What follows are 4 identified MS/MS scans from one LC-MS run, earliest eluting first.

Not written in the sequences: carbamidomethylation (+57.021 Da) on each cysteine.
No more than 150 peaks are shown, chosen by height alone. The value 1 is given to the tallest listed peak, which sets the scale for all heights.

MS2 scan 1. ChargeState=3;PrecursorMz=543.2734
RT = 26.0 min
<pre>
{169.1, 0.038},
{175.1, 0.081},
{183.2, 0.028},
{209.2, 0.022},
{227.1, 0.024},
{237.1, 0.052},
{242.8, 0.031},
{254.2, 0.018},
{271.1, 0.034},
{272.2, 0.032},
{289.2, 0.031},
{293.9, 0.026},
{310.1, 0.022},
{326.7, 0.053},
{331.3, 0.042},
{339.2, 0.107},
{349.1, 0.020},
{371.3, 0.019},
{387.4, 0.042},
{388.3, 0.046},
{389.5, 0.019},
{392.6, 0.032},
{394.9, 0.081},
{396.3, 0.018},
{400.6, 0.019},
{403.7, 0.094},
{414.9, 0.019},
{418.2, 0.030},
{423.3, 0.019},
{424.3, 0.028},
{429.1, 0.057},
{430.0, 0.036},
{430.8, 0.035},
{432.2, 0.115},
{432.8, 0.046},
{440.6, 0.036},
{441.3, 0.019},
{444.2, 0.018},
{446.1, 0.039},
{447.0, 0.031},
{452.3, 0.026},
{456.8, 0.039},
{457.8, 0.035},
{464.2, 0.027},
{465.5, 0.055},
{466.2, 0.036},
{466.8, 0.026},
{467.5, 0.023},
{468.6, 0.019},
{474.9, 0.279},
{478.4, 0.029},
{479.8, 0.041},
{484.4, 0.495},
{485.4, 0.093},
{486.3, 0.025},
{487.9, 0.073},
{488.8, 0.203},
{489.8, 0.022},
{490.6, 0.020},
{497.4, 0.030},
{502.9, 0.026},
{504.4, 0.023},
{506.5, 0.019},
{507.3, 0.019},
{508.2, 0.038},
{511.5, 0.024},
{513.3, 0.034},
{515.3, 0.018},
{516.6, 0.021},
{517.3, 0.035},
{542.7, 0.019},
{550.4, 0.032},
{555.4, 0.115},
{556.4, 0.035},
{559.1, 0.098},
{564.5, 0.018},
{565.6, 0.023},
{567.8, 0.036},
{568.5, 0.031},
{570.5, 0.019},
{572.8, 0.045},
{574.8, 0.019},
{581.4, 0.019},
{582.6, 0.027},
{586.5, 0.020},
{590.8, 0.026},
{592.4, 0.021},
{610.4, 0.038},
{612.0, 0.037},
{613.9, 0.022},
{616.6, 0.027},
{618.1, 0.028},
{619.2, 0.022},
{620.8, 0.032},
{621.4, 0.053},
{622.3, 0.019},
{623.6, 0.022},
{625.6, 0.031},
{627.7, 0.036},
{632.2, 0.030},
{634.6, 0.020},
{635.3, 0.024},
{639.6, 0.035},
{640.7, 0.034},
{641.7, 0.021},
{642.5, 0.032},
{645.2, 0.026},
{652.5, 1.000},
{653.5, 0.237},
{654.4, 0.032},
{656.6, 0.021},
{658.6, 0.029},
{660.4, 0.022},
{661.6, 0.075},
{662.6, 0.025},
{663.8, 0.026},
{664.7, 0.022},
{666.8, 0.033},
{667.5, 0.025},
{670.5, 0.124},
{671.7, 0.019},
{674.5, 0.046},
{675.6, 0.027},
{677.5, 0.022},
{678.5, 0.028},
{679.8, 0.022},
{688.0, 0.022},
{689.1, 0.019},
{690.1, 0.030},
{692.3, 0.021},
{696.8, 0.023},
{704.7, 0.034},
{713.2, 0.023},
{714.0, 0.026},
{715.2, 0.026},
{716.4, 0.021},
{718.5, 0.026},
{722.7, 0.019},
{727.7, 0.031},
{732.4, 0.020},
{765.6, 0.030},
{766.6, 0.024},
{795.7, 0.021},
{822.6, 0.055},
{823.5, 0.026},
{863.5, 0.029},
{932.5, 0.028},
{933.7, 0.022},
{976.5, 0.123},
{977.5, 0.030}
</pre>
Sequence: CKVHNEGLPAPIVR with a calcium ion in place of two protons (+37.947 Da); the site is not settled (confidence 0.90)
Matched peaks: 652.5 is y6, 484.4 is y4, 653.5 is y6 M+1, 488.8 is b8^2, 670.5 is y12^2, 976.5 is b8, 432.2 is b7^2, 555.4 is y5, 403.7 is b6^2, 485.4 is y4 M+1, 394.9 is b6-18^2, 175.1 is y1, 822.6 is y8, 388.3 is b3, 387.4 is y3, 556.4 is y5 M+1, 289.2 is b2, 977.5 is b8 M+1, 765.6 is y7, 823.5 is y8 M+1

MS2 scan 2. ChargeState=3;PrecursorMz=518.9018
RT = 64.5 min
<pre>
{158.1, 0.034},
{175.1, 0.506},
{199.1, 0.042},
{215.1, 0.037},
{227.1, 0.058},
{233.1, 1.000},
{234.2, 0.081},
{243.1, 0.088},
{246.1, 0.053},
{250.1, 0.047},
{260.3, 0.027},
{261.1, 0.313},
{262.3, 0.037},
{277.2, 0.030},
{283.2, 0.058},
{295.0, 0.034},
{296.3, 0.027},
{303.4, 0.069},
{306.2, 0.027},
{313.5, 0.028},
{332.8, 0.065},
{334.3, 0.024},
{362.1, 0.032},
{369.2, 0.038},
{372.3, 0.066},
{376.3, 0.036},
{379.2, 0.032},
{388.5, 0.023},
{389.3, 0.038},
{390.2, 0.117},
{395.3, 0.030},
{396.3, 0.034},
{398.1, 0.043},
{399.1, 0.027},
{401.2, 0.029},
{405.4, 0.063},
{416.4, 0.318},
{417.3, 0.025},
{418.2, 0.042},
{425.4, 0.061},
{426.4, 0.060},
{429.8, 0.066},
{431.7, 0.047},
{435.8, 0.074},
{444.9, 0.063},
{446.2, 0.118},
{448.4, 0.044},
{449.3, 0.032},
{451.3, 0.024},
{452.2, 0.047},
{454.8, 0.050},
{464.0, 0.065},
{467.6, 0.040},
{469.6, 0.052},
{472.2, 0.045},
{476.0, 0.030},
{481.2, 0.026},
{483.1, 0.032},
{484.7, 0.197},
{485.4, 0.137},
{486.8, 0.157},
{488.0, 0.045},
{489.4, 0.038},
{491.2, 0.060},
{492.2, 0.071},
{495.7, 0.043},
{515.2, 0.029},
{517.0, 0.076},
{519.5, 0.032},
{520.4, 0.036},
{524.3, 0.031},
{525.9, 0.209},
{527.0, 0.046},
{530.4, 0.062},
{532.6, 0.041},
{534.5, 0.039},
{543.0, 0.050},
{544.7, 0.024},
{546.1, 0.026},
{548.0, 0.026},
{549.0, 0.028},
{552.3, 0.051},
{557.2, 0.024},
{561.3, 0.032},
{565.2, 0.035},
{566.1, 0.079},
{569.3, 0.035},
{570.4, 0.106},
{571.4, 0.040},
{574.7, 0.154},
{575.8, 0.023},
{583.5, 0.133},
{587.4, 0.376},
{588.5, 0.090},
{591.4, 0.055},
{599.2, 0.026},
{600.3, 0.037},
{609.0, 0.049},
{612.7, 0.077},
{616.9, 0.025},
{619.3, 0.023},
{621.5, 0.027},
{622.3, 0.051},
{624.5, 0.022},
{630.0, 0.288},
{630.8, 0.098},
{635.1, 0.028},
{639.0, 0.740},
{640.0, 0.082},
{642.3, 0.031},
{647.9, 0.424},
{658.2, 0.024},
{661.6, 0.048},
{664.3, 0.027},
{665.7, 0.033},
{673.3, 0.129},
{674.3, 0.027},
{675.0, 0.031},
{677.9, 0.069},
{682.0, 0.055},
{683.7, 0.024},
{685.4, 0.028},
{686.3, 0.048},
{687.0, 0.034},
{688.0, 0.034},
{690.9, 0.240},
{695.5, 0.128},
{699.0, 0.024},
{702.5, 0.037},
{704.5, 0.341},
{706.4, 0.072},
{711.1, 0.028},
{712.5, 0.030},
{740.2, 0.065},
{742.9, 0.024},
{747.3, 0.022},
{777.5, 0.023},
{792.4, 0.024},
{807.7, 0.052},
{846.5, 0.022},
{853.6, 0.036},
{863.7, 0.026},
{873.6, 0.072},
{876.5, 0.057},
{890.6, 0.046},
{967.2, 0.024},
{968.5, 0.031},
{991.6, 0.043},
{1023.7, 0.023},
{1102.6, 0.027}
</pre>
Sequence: FLEDYFDGNLKR, carrying a calcium ion in place of two protons (+37.947 Da) at an undetermined site (confidence 0.90)
Matched peaks: 233.1 is a2, 639.0 is y10-18^2, 175.1 is y1, 647.9 is y10^2, 587.4 is y5, 704.5 is y11^2, 416.4 is y3, 261.1 is b2, 690.9 is b11^2, 484.7 is b7^2, 574.7 is y9-18^2 or y9-17^2, 583.5 is y9^2, 695.5 is y11-18^2, 390.2 is b3, 570.4 is b9^2 or y5-17, 588.5 is y5 M+1, 243.1 is b2-18, 706.4 is b5, 530.4 is y4, 417.3 is y3 M+1

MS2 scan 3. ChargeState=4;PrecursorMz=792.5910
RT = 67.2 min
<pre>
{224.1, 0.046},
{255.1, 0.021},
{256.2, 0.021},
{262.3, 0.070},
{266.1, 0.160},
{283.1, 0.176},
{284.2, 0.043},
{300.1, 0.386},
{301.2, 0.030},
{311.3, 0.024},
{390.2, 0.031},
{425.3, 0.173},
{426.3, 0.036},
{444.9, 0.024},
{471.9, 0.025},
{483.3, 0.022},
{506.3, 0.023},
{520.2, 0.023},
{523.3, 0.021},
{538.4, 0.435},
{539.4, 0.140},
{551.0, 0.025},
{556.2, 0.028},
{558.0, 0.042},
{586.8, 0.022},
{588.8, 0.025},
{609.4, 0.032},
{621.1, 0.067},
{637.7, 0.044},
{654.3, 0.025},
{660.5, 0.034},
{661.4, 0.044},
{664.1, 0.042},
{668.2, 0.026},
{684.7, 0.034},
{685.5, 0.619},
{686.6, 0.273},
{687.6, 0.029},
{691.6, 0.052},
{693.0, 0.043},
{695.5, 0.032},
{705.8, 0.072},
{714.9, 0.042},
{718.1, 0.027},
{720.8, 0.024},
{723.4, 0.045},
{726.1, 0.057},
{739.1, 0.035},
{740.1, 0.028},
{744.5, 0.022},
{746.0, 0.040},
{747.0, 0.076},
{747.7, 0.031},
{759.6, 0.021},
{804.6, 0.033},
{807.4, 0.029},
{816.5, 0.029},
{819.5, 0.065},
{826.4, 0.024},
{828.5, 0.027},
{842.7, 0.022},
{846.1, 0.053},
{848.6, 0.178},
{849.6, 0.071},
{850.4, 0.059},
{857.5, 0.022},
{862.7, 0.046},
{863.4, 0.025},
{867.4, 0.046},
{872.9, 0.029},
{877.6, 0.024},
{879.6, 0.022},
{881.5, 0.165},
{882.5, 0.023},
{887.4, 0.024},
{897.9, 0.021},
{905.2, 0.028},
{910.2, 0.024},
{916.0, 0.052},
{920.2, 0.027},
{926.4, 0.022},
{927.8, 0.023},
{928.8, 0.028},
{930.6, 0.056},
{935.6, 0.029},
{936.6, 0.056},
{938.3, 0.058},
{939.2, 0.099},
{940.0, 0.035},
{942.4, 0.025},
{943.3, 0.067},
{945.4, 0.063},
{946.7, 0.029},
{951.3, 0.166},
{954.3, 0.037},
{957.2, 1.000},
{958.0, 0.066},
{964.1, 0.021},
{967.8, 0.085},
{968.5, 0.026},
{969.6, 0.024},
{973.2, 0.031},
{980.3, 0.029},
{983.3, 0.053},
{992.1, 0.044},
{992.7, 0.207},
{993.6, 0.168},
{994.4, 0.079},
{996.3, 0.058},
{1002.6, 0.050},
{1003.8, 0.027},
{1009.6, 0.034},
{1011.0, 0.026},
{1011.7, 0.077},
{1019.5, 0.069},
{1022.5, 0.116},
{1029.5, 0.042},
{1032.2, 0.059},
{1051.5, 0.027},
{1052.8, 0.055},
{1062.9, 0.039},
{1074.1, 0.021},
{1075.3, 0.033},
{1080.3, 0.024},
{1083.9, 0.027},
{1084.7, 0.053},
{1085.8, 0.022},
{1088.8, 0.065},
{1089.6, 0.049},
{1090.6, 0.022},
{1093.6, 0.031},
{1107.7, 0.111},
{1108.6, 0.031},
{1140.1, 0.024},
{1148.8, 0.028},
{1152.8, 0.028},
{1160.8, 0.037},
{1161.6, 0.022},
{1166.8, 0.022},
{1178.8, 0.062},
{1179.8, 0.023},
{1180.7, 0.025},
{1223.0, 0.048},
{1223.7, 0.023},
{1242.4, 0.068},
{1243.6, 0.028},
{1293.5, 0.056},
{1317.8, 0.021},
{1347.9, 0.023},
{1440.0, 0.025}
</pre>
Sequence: NGQPESEDKYGTTTSQLDADGSYFLYSR + a calcium ion in place of two protons (+37.947 Da) (site open) (confidence 0.90)
Matched peaks: 957.2 is y25^3, 685.5 is y5, 538.4 is y4, 300.1 is b3, 686.6 is y5 M+1, 992.7 is y8, 848.6 is y6, 425.3 is y3, 881.5 is b16^2, 539.4 is y4 M+1, 1107.7 is y9, 849.6 is y6 M+1, 262.3 is y2, 426.3 is y3 M+1, 1108.6 is y9 M+1, 935.6 is y7

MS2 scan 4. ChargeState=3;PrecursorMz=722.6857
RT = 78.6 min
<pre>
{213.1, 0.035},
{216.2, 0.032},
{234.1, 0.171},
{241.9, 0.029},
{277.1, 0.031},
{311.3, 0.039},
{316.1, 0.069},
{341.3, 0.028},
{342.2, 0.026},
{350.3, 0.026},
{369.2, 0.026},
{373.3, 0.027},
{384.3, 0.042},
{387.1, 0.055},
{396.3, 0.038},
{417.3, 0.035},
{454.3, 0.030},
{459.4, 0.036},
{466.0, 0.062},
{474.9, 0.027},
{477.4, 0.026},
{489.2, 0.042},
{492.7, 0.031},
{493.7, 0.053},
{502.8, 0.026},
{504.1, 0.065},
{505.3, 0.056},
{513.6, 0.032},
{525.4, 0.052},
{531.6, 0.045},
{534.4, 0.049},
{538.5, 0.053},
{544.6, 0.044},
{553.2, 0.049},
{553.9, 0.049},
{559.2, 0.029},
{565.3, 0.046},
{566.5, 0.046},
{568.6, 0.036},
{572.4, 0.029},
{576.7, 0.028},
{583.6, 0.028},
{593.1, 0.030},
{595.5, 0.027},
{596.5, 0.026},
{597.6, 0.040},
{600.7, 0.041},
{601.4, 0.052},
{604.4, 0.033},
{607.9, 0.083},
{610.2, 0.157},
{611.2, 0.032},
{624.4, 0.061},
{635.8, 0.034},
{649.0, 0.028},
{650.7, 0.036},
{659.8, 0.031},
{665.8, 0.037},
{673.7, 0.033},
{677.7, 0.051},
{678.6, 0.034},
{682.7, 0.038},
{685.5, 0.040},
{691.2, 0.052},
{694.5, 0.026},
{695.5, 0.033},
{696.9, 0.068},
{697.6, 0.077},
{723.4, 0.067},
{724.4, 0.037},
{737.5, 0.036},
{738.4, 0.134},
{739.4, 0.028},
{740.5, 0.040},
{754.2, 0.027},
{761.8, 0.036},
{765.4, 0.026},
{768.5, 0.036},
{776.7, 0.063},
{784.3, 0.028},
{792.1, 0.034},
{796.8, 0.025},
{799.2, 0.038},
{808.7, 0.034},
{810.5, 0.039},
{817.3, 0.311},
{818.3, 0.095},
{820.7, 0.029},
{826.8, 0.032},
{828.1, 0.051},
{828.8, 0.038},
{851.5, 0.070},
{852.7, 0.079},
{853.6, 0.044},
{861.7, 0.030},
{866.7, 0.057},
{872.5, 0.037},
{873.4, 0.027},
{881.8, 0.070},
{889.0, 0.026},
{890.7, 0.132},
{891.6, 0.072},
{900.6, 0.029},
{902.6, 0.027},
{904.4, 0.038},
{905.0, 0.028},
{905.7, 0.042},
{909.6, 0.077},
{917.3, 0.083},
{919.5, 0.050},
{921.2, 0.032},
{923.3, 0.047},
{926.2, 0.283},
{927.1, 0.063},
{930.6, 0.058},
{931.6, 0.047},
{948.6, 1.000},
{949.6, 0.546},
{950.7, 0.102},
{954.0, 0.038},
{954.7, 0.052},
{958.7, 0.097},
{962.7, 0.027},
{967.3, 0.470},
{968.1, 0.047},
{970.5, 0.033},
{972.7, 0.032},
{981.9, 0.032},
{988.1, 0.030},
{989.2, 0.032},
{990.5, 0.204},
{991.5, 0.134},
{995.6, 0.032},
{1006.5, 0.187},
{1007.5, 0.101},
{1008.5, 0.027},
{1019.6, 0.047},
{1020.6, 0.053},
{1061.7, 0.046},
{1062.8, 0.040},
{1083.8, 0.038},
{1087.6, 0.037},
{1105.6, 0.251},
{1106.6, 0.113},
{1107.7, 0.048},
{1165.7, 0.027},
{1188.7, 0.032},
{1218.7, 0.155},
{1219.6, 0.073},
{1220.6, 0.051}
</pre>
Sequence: DAEAFYASEVLPINFKDSK and a sodium ion in place of a proton (+21.982 Da), position not fixed by the fragments (confidence 0.90)
Protein's organism: Ovis aries
Matched peaks: 948.6 is y8, 949.6 is y8 M+1, 967.3 is b17^2, 817.3 is y14^2, 926.2 is y16^2, 1105.6 is b10, 990.5 is y17^2, 1006.5 is b9, 234.1 is y2, 610.2 is b11^2, 1218.7 is b11, 738.4 is y6, 890.7 is y15^2, 1106.6 is b10 M+1, 1007.5 is b9 M+1, 917.3 is y16-18^2, 1219.6 is b11 M+1, 851.5 is y7, 316.1 is b3, 624.4 is y5, 534.4 is b5, 1061.7 is y9, 739.4 is y6 M+1, 477.4 is y4

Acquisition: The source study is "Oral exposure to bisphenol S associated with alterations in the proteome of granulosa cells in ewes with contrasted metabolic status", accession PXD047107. The biological material was derived from Ovis aries. Granulosa cells lysed in SDS buffer; 50 µg protein run on SDS-PAGE, cut into 4 strips, in-gel reduced, alkylated, trypsin digested, C18 cleaned; nanoLC (C18, 90 min gradient) on LTQ Orbitrap Velos Pro, positive DDA top-20 CID. Sample details: strain: Ile-de-France; material: granulosa cells from preovulatory follicles; fraction: gel band 2. The protease here was trypsin. Note that the instrument was LTQ Orbitrap Velos. Low-resolution MS/MS; allow 0.5 m/z on fragment masses.